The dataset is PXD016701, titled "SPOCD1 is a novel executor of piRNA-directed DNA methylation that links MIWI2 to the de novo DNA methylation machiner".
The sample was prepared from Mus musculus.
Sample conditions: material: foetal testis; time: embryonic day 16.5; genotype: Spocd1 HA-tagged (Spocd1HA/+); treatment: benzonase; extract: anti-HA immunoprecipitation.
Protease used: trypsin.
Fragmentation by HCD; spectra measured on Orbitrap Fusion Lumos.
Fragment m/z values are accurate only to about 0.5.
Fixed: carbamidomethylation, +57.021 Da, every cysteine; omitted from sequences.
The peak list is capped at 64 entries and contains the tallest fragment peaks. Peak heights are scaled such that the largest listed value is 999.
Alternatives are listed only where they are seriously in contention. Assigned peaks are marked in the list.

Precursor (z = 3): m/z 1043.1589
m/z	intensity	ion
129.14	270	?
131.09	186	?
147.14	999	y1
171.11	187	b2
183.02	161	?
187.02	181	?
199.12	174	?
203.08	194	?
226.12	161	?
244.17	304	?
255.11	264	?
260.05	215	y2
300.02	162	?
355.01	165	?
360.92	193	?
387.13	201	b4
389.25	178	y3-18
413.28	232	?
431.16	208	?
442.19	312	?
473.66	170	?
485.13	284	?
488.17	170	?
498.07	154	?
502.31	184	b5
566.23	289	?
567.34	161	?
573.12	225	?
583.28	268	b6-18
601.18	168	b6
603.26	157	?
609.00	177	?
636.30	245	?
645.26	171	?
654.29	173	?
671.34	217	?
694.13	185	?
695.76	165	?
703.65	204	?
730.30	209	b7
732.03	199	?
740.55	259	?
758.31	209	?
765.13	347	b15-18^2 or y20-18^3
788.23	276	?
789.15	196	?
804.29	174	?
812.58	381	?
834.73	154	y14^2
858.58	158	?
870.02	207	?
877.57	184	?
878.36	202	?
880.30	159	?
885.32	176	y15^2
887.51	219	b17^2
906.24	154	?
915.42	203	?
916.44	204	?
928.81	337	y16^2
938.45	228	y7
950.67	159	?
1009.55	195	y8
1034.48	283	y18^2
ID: LGSEDVESQDPDSTSLLESEAPRDYFLK - 90%
PTMs: none
Precursor error: +1.0 ppm
From protein: E3 ubiquitin-protein ligase TRIM47 (Trim47, Q8C0E3)
Position in protein: 401-428